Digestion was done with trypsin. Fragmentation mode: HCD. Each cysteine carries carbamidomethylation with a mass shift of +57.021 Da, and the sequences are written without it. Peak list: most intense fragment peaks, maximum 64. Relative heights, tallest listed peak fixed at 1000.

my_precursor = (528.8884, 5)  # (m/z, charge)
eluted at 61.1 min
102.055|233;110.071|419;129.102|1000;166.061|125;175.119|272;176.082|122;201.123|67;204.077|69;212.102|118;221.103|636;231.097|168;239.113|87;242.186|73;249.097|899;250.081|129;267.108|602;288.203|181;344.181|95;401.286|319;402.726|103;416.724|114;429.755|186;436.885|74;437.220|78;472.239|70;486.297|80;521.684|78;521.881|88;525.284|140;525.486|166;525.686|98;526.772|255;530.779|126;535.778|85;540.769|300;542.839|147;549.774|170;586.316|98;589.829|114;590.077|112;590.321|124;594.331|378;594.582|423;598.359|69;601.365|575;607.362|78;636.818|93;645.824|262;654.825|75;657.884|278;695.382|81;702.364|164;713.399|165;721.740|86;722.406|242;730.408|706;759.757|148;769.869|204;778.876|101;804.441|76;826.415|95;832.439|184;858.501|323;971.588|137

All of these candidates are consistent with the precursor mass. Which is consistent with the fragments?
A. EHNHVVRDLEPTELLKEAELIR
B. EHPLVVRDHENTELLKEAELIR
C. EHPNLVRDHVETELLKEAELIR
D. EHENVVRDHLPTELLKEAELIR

C, that is, EHPNLVRDHVETELLKEAELIR.

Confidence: secure, 99%
Annotation:
mz,ion
249.097,b2-H2O
730.408,y6
267.108,b2
601.365,y5
110.071,Imm-H
858.501,y7
401.286,y3
540.769,b9-H2O^2+
657.884,y11^2+
175.119,y1
722.406,y12^2+
102.055,a1
769.869,b13-H2O^2+
429.755,y7^2+
288.203,y2
549.774,b9^2+
231.097,ET internal
525.486,p-NH3^5+
713.399,y12-H2O^2+
759.757,y19^3+
542.839,y9^2+
525.284,p-H2O^5+
971.588,y8
212.102,PN internal
778.876,b13^2+
525.686,p-NH3^5+ isotope
826.415,b14-H2O^2+
344.181,TEL internal
239.113,a2
721.740,y18^3+
695.382,PNLVRD internal
486.297,y8^2+
607.362,y10^2+
654.825,b11-H2O^2+
242.186,LK internal
472.239,b8-H2O^2+
598.359,y10-H2O^2+